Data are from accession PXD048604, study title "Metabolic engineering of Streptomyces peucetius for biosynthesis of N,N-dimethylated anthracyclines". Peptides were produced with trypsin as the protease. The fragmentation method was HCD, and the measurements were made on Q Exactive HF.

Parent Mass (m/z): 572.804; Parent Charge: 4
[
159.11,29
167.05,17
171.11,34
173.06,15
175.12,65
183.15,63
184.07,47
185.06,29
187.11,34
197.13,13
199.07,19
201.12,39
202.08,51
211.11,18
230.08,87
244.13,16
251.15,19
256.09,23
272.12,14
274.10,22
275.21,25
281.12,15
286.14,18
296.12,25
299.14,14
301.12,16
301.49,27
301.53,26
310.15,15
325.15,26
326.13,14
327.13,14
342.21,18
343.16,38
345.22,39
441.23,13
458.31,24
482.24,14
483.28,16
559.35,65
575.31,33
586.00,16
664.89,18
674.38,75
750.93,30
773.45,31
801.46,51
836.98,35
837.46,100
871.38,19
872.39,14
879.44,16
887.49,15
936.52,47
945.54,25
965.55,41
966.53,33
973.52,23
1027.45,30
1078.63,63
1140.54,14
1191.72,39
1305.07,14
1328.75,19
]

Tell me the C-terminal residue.
That is arginine (R).

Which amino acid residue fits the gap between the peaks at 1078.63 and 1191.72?
Gap: 113.09 | Match: leucine or isoleucine (L/I) | Residue mass: 113.08

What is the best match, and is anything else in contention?
NDLGDTATTAHLLKYDTILGR, probability 99%

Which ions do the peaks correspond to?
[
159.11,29 unassigned
167.05,17 unassigned
171.11,34 LG internal
173.06,15 GD internal
175.12,65 y1
183.15,63 unassigned
184.07,47 unassigned
185.06,29 unassigned
187.11,34 unassigned
197.13,13 unassigned
199.07,19 unassigned
201.12,39 unassigned
202.08,51 a2
211.11,18 unassigned
230.08,87 b2
244.13,16 unassigned
251.15,19 HL internal
256.09,23 GDT-H2O internal
272.12,14 unassigned
274.10,22 GDT internal
275.21,25 unassigned
281.12,15 unassigned
286.14,18 DLG internal
296.12,25 unassigned
299.14,14 unassigned
301.12,16 unassigned
301.49,27 unassigned
301.53,26 unassigned
310.15,15 TAH internal
325.15,26 b3-H2O
326.13,14 b3-NH3
327.13,14 unassigned
342.21,18 unassigned
343.16,38 b3
345.22,39 y3
441.23,13 unassigned
458.31,24 y4
482.24,14 unassigned
483.28,16 y8²⁺
559.35,65 y5
575.31,33 unassigned
586.00,16 unassigned
664.89,18 y11²⁺
674.38,75 y6
750.93,30 y13²⁺
773.45,31 unassigned
801.46,51 y14²⁺
836.98,35 y15²⁺
837.46,100 y7
871.38,19 b9-H2O
872.39,14 unassigned
879.44,16 unassigned
887.49,15 y16²⁺
936.52,47 unassigned
945.54,25 unassigned
965.55,41 y8
966.53,33 unassigned
973.52,23 y18²⁺
1027.45,30 unassigned
1078.63,63 y9
1140.54,14 unassigned
1191.72,39 y10
1305.07,14 unassigned
1328.75,19 y11
]

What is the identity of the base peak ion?
m/z 837.46 is identified as y7, representing the last 7 residues (YDTILGR), charge 1+.

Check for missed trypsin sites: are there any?
The peptide has 1, after K14.